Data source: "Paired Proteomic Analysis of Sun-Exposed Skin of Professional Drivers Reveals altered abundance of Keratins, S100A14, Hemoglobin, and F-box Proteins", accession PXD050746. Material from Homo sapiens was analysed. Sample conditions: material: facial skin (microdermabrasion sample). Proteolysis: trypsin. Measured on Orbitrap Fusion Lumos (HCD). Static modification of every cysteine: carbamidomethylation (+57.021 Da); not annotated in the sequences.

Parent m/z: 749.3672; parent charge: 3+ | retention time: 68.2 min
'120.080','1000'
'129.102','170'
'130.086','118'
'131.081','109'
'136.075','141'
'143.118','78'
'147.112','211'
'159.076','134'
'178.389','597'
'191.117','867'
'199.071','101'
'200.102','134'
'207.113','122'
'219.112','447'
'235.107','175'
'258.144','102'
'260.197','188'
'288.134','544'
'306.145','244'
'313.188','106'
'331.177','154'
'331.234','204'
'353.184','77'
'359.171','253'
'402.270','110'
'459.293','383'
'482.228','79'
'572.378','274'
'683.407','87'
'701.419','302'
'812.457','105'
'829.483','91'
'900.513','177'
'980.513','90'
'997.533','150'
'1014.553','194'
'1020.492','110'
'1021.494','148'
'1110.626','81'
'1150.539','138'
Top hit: AFSAVDTDGNGTIN(-nh3)AQELGAALK
Assignment confidence: weak, 40%
Other contenders: AFSAVDTDGN(-nh3)GTINAQELGAALK - very weak, 25%; something else - very weak, 35%
Neutral mass: 2245.080 Da
Interpreted peaks, taking the likeliest candidate: immonium F 120.080 | y1-H2O 129.102 | y1-NH3 130.086 | int. SA-CO 131.081 | y1 147.112 | int. SA 159.076 | a2 191.117 | int. AQ 200.102 | int. FS-CO 207.113 | b2 219.112 | int. FS 235.107 | int. SAV 258.144 | y2 260.197 | b3-H2O 288.134 | b3 306.145 | int. LGAA 313.188 | y3 331.234 | b4-H2O 359.171 | y4 402.270 | y5 459.293 | y6 572.378 | y7-H2O 683.407 | y7 701.419 | y8-NH3 812.457 | y8 829.483 | y9 900.513 | y10-NH3 980.513 | y10 997.533 | y11 1110.626